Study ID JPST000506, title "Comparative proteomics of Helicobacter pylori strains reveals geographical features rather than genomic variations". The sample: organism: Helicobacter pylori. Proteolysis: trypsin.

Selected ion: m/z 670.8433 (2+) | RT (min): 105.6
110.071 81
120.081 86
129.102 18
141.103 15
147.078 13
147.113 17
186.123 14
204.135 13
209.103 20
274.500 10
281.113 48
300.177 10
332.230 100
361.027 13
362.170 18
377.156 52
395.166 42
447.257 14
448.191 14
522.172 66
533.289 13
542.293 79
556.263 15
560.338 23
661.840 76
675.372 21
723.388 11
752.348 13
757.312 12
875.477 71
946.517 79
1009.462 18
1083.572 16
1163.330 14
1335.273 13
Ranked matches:
  EQHASLDLDK[+57.0215]K (prob. 0.70)
  EQHASLDLDKK[+57.0215] (prob. 0.05)
  something else (prob. 0.25)
The doubt is over which residue is modified.
Ion assignments under the best match: 110.071 imm(H), 129.102 y1-H2O, 147.113 y1, 209.103 int(HA), 332.230 y2, 377.156 b3-H2O, 395.166 b3, 447.257 y3, 448.191 b4-H2O, 533.289 y9-H2O^2, 542.293 y9^2, 560.338 y4, 661.840 p-H2O^2, 675.372 y5, 875.477 y7, 946.517 y8, 1009.462 b9, 1083.572 y9